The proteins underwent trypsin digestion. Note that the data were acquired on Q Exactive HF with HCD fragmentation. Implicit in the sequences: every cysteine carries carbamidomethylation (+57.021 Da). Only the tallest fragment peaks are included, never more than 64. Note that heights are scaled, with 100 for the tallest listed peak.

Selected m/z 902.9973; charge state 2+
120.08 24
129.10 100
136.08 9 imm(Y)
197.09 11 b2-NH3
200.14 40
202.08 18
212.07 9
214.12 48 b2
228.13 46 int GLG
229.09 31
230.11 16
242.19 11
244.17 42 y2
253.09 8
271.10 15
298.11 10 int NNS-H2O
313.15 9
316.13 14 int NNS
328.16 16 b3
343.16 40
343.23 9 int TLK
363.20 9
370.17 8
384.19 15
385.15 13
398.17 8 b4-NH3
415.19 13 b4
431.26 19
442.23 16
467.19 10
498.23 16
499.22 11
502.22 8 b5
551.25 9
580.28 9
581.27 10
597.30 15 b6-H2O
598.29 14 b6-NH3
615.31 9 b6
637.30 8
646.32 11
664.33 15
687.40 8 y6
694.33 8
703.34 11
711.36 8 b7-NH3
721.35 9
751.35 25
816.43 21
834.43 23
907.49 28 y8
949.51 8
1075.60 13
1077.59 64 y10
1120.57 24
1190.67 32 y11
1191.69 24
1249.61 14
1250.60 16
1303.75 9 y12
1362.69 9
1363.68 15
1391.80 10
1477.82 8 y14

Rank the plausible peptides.
VNNSSLIGLGYTQTLKP, 0.99

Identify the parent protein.
Non-selective voltage-gated ion channel VDAC1 (VDAC1, P21796), residues 237 to 253.

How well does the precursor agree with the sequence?
The theoretical value, m/z 902.9938, yields a relative error of +3.9 ppm.